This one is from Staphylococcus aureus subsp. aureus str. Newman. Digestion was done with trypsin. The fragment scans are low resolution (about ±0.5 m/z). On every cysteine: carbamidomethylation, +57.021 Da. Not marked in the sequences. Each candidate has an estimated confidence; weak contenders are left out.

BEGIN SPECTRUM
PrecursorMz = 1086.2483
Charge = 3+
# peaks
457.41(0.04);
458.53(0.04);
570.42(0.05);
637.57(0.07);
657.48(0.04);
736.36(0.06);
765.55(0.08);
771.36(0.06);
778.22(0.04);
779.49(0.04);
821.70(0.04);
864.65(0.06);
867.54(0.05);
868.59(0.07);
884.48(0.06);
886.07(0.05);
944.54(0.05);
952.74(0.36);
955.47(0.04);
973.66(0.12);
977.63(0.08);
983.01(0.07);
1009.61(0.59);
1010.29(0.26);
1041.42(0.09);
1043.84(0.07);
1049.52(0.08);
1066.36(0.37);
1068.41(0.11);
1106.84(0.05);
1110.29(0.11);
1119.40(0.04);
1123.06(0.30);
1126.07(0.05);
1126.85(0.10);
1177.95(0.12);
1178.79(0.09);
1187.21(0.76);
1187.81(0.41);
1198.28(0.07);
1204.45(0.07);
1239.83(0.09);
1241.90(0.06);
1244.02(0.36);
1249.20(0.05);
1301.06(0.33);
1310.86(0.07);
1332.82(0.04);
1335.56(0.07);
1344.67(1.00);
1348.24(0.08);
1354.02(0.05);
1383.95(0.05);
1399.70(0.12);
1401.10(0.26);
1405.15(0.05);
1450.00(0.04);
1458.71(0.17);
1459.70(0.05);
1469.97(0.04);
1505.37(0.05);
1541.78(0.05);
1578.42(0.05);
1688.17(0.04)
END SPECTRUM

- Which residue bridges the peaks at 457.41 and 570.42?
  gap=113.01; residue=leucine or isoleucine (L/I); residue mass=113.08

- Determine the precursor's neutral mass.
  3255.723 Da, found by subtracting 1.00728 from the m/z and multiplying the difference by 3.

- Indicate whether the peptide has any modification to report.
  None to report.

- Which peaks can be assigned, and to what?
  y5+ at 637.57, y6+ +Q at 765.55, y7+ +V at 864.65, y8+ +L at 977.63, y9+ +E at 1106.84, y10+ +A at 1177.95, y15++ at 868.59, y17++ +PA at 952.74, y18++ +N at 1009.61, y19++ +I at 1066.36, y20++ +L at 1123.06, y21++ +E at 1187.21, y22++ +I at 1244.02, y23++ +N at 1301.06, y24++ +S at 1344.67, y25++ +I at 1401.10, y26++ +D at 1458.71, b4+ at 457.41, b5+ +I at 570.42, b6+ +S at 657.48, b8+ +NI at 884.48, b10+ +EL at 1126.85, b11+ +I at 1239.83, b24++ at 1310.86, b8-NH3+ at 867.54, y10+ M+1 at 1178.79

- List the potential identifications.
  LDLDISNIELINPATSELKAELVQSFVER, probability 0.99

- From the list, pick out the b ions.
  b4, b5, b6, b8, b10, b11 and b24.

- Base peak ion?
  m/z 1344.67 is assigned as y24++, that is, the last 24 residues (SNIELINPATSELKAELVQSFVER), charge 2+.

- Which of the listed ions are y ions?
  y5, y6, y7, y8, y9, y10, y15, y17, y18, y19, y20, y21, y22, y23, y24, y25 and y26.